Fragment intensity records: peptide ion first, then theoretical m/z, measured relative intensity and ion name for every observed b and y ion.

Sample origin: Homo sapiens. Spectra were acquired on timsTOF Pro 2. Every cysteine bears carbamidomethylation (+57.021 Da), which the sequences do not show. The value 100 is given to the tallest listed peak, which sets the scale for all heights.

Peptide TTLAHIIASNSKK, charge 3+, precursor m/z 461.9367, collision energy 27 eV
mass=275.208, height=54 y2
mass=499.293, height=100 y9++
mass=524.283, height=16 b5
mass=534.812, height=46 y10++
mass=555.301, height=74 b11++
mass=591.354, height=73 y11++
mass=634.352, height=72 y6
mass=641.878, height=50 y12++
mass=747.436, height=50 y7
mass=821.488, height=29 b8
mass=860.520, height=79 y8
mass=997.579, height=36 y9
mass=1068.616, height=38 y10

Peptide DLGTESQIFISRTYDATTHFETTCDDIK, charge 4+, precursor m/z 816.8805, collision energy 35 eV
mass=260.197, height=90 y2
mass=387.187, height=97 b4
mass=516.230, height=100 b5
mass=603.262, height=79 b6
mass=633.277, height=41 y10++
mass=650.281, height=85 y5
mass=981.419, height=37 y8
mass=1128.488, height=9 y9
mass=1366.594, height=50 y11

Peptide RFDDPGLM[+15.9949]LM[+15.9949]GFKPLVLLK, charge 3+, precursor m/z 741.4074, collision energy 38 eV
mass=260.197, height=39 y2
mass=373.281, height=79 y3
mass=405.794, height=73 y7++
mass=419.204, height=31 b3
mass=474.716, height=53 b8++
mass=479.328, height=43 y8++
mass=507.839, height=43 y9++
mass=531.258, height=41 b9++
mass=534.231, height=100 b4
mass=581.357, height=73 y10++
mass=633.286, height=95 b11++
mass=682.486, height=34 y6
mass=688.305, height=30 b6
mass=711.417, height=38 y12++
mass=770.868, height=14 b13++
mass=801.389, height=29 b7
mass=810.581, height=76 y7
mass=844.996, height=13 y15++
mass=875.936, height=46 b15++
mass=902.509, height=60 y16++
mass=925.471, height=36 b16++
mass=948.424, height=34 b8
mass=957.650, height=23 y8
mass=960.023, height=25 y17++
mass=982.013, height=64 b17++
mass=1014.671, height=29 y9
mass=1038.555, height=32 b18++
mass=1061.508, height=37 b9
mass=1161.706, height=15 y10
mass=1208.544, height=23 b10
mass=1412.634, height=33 b12

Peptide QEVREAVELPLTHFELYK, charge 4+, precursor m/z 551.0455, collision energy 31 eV
mass=310.176, height=43 y2
mass=418.719, height=10 y6++
mass=423.260, height=26 y3
mass=469.243, height=35 y7++
mass=513.278, height=20 b4
mass=525.785, height=23 y8++
mass=527.780, height=26 b9++
mass=552.303, height=20 y4
mass=574.311, height=100 y9++
mass=630.853, height=2 y10++
mass=683.372, height=17 b12++
mass=695.374, height=24 y11++
mass=699.371, height=32 y5
mass=713.358, height=20 b6
mass=744.909, height=6 y12++
mass=812.426, height=25 b7
mass=836.430, height=12 y6
mass=889.957, height=16 b15++
mass=937.478, height=65 y7
mass=941.469, height=26 b8
mass=946.499, height=17 b16++
mass=1050.562, height=21 y8
mass=1054.553, height=24 b9
mass=1147.615, height=9 y9

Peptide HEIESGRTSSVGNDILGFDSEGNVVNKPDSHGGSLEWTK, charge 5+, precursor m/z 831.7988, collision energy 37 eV
mass=542.755, height=69 b10++
mass=551.270, height=61 y10++
mass=563.282, height=42 y4
mass=592.289, height=45 b11++
mass=657.310, height=74 y12++
mass=721.357, height=36 y13++
mass=735.334, height=48 b14++
mass=778.379, height=100 y14++
mass=791.876, height=55 b15++
mass=820.420, height=26 y7
mass=827.913, height=36 y15++
mass=848.418, height=53 b16++
mass=876.929, height=44 b17++
mass=877.441, height=83 y8
mass=877.447, height=25 y16++
mass=910.438, height=67 b8
mass=962.979, height=66 y18++
mass=1007.977, height=48 b19++
mass=1027.500, height=37 y19++
mass=1051.493, height=54 b20++
mass=1071.016, height=44 y20++
mass=1116.014, height=47 b21++
mass=1202.064, height=34 y22++
mass=1230.575, height=34 y23++
mass=1313.612, height=24 y12

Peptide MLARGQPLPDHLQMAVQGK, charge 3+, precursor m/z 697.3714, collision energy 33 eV
mass=245.132, height=70 b2
mass=332.193, height=67 y3
mass=377.705, height=81 b7++
mass=431.261, height=44 y4
mass=434.247, height=61 b8++
mass=482.773, height=79 b9++
mass=502.298, height=39 y5
mass=506.274, height=65 y9++
mass=608.816, height=79 b11++
mass=612.314, height=100 y11++
mass=633.339, height=30 y6
mass=657.350, height=50 b6
mass=665.358, height=93 b12++
mass=729.388, height=65 b13++
mass=761.397, height=34 y7
mass=794.908, height=57 b14++
mass=830.427, height=46 b15++
mass=867.487, height=36 b8
mass=874.482, height=47 y8
mass=879.961, height=59 b16++
mass=943.990, height=85 b17++
mass=964.540, height=26 b9
mass=972.501, height=59 b18++
mass=1079.567, height=24 b10
mass=1126.567, height=28 y10
mass=1216.625, height=55 b11
mass=1223.620, height=41 y11

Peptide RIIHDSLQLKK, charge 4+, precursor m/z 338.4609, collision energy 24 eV
mass=260.671, height=57 b4++
mass=270.192, height=43 b2
mass=275.208, height=42 y2
mass=318.185, height=60 b5++
mass=361.701, height=55 b6++
mass=383.277, height=83 b3
mass=418.243, height=100 b7++
mass=482.272, height=36 b8++
mass=516.350, height=41 y4
mass=520.335, height=26 b4
mass=629.434, height=27 y5
mass=635.362, height=37 b5
mass=722.394, height=33 b6

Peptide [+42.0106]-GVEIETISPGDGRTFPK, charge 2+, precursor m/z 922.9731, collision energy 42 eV
mass=391.234, height=52 y3
mass=570.277, height=67 b5
mass=705.404, height=43 y6
mass=871.441, height=100 b8
mass=974.505, height=70 y9
mass=1061.537, height=27 y10
mass=1174.621, height=63 y11
mass=1275.669, height=46 y12
mass=1404.712, height=47 y13

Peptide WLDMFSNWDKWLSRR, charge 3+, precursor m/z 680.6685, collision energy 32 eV
mass=300.171, height=54 b2
mass=415.198, height=20 b3
mass=423.259, height=46 y6++
mass=674.349, height=59 y10++
mass=717.415, height=29 y5
mass=747.884, height=59 y11++
mass=813.404, height=54 y12++
mass=845.510, height=30 y6
mass=870.917, height=100 y13++
mass=927.459, height=53 y14++
mass=933.443, height=52 b14++
mass=960.537, height=55 y7
mass=1260.660, height=66 y9

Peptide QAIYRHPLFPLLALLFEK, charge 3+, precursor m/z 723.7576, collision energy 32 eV
mass=313.187, height=67 b3
mass=423.224, height=33 y3
mass=490.277, height=100 b8++
mass=522.329, height=67 y9++
mass=563.811, height=60 b9++
mass=649.392, height=54 y5
mass=700.931, height=74 y12++
mass=769.410, height=18 b6
mass=833.513, height=90 y7
mass=874.025, height=38 b15++
mass=985.585, height=66 y16++
mass=1043.650, height=31 y9
mass=1126.616, height=70 b9
mass=1190.718, height=56 y10

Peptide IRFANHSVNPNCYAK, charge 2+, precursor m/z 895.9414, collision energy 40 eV
mass=381.213, height=52 y3
mass=417.261, height=92 b3
mass=739.400, height=100 b6
mass=752.340, height=75 y6
mass=826.432, height=58 b7
mass=866.383, height=100 y7
mass=965.451, height=89 y8
mass=1039.543, height=65 b9

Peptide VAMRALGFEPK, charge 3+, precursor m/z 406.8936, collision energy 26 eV
mass=244.166, height=29 y2
mass=373.208, height=23 y3
mass=520.277, height=39 y4
mass=524.784, height=20 y9++
mass=560.303, height=100 y10++
mass=577.298, height=35 y5
mass=690.382, height=32 y6
mass=699.397, height=29 b7

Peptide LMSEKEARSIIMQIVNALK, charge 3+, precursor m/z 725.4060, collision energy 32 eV
mass=445.277, height=57 y4
mass=515.310, height=34 y9++
mass=544.345, height=57 y5
mass=573.303, height=52 b10++
mass=589.301, height=49 b5
mass=657.429, height=73 y6
mass=695.365, height=100 b12++
mass=718.344, height=55 b6
mass=759.394, height=58 b13++
mass=793.458, height=49 y14++
mass=857.506, height=79 y15++
mass=916.528, height=37 y8
mass=922.027, height=45 y16++
mass=922.492, height=42 b16++
mass=965.543, height=50 y17++
mass=1014.553, height=40 b18++
mass=1029.613, height=41 y9
mass=1031.063, height=77 y18++
mass=1145.598, height=32 b10
mass=1258.682, height=16 b11

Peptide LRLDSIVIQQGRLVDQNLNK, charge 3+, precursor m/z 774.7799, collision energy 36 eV
mass=261.156, height=47 y2
mass=270.192, height=95 b2
mass=498.303, height=54 b4
mass=585.336, height=22 b5
mass=616.341, height=66 y5
mass=690.410, height=94 b12++
mass=698.420, height=33 b6
mass=731.368, height=38 y6
mass=763.426, height=50 y13++
mass=797.488, height=65 b7
mass=830.437, height=61 y7
mass=853.999, height=80 b15++
mass=910.572, height=54 b8
mass=918.029, height=78 b16++
mass=970.532, height=100 y17++
mass=975.050, height=59 b17++
mass=1031.592, height=75 b18++
mass=1088.614, height=39 b19++